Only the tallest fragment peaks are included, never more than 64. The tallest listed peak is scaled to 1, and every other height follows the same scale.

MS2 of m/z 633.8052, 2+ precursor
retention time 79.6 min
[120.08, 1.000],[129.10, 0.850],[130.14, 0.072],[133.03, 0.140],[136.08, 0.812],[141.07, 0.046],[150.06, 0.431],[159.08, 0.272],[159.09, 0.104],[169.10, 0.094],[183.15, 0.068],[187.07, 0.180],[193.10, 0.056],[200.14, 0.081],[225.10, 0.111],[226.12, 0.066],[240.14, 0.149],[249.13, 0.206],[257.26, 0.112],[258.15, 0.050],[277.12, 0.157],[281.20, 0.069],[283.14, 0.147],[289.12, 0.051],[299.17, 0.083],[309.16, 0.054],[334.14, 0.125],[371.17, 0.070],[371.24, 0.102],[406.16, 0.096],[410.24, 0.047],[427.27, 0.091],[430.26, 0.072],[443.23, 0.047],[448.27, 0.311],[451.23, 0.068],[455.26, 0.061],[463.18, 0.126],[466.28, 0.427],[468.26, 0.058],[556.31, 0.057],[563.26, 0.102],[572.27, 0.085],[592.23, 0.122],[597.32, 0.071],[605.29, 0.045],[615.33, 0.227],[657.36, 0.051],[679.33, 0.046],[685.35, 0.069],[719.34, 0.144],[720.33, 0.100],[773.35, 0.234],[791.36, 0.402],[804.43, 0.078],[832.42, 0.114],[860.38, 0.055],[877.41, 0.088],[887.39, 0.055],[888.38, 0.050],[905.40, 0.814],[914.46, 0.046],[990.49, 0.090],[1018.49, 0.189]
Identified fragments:
mz,ion
120.08,F immonium
150.06,y1
159.08,a2
187.07,b2
200.14,internal KA
240.14,internal EK-H2O
249.13,y2
258.15,internal EK
277.12,internal FE
299.17,internal ANI
334.14,b3
406.16,internal FEE
427.27,internal KANI
443.23,internal EKAN
463.18,b4
592.23,b5
720.33,b6
773.35,b7-H2O
791.36,b7
804.43,y7
877.41,a8
887.39,b8-H2O
888.38,b8-NH3
905.40,b8
990.49,a9
1018.49,b9
Top candidate: DAFEEKANIVM (confidence 0.99)
Modifications: none
Calculated monoisotopic mass: 1265.5962 Da
Precursor error: -0.3 ppm
Cleavages seen: 9 of 10
Protein match: Myosin light chain kinase, smooth muscle (MYLK, Q15746)
Location: 1526-1536
Neutral mass: 1265.596 Da

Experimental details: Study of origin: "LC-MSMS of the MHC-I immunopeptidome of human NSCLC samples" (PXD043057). Sample: Homo sapiens. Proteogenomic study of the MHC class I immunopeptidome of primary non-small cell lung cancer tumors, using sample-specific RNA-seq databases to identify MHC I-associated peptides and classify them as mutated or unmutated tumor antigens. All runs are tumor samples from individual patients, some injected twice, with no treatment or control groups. Sample conditions: material: lung tumor tissue; clinical group: non-small cell lung carcinoma; extract: MHC class I immunoprecipitation (W6/32), eluted peptides. No enzymatic digestion preceded the measurement of these peptides. Spectra from orbitrap.